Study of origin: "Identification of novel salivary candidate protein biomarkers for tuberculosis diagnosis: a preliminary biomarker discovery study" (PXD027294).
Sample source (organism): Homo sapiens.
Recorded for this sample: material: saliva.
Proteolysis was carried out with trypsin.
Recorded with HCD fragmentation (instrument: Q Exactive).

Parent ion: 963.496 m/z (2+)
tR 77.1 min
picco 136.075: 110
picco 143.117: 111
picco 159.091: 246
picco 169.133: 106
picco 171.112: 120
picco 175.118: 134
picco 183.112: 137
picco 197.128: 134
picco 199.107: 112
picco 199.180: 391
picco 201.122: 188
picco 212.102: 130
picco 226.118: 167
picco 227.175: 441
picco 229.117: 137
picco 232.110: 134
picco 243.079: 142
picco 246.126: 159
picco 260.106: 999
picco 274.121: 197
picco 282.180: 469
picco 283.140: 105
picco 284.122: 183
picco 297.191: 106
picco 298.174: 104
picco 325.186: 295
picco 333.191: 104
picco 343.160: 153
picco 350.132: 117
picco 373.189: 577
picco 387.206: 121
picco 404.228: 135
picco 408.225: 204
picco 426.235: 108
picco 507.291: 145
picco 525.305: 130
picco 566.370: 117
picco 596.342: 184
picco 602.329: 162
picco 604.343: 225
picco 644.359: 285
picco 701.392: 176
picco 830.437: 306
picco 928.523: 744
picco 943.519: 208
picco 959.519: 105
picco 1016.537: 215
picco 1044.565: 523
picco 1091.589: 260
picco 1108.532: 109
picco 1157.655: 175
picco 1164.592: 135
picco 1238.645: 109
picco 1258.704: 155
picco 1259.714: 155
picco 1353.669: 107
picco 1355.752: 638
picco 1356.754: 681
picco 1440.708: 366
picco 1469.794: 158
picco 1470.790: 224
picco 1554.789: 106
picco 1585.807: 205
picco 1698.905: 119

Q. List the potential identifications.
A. VC[+57.0215]LISDFYPGAVTVAWK
Match probability: 99%

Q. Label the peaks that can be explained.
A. 136.075 immonium Y, 159.091 immonium W, 226.118 internal PGA, 232.110 a2+, 260.106 b2+, 325.186 internal PGAV, 333.191 y2+, 350.132 internal SDF, 373.189 b3+, 387.206 internal C[+57.0215]LI, 404.228 y3+, 426.235 internal PGAVT, 525.305 internal PGAVTV, 604.343 y5+, 928.523 y9+, 1091.589 y10+, 1238.645 y11+, 1353.669 y12+, 1440.708 y13+

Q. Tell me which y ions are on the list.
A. y2, y3, y5, y9, y10, y11, y12 and y13.

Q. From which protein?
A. Immunoglobulin lambda-1 light chain (P0DOX8), residues 137 to 153 (other genes whose proteins hold it: 4).